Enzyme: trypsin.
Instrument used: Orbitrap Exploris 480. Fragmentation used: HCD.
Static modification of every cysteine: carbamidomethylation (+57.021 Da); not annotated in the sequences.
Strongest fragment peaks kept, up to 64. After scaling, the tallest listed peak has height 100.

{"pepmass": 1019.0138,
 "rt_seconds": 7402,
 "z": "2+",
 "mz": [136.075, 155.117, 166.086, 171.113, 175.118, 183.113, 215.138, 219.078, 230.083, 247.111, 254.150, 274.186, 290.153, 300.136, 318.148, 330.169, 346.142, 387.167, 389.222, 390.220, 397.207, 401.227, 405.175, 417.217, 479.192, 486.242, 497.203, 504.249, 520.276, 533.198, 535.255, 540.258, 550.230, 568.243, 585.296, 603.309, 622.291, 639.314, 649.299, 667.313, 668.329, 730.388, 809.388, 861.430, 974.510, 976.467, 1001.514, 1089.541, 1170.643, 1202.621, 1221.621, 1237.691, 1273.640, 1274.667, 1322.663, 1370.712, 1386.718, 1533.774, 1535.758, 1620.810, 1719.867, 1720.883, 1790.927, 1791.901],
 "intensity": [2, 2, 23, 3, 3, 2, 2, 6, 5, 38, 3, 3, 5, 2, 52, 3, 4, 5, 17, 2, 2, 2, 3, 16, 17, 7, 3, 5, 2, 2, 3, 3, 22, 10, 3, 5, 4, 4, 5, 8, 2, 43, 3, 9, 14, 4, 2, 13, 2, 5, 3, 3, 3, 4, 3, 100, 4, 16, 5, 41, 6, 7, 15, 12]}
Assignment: VM[Oxidation]AVSYPALDLMPFRPVD (70%) or VM[Oxidation]AVSYPAIDLMPFRPVD (25%)
I/L variants: identical fragment masses.
Measured neutral mass: 2036.013 Da
Matched peaks for the leading candidate: 1370.712 -> y12, 318.148 -> b3, 730.388 -> y6, 1620.810 -> y14, 247.111 -> b2, 389.222 -> a4, 417.217 -> b4, 1533.774 -> y13, 1790.927 -> y16, 974.510 -> y8, 1089.541 -> y9, 861.430 -> y7, 667.313 -> b6, 1720.883 -> y15 13C, 486.242 -> b5-H2O, 1719.867 -> y15, 219.078 -> int. M[Oxidation]A, 504.249 -> b5, 290.153 -> a3, 603.309 -> b6-CH4SO, 1202.621 -> y10, 649.299 -> b6-H2O, 639.314 -> a6, 254.150 -> b3-CH4SO, 171.113 -> int. AV, 330.169 -> y3, 397.207 -> int. PALD, 183.113 -> b2-CH4SO, 300.136 -> b3-H2O, 136.075 -> immonium Y, 401.227 -> int. PFR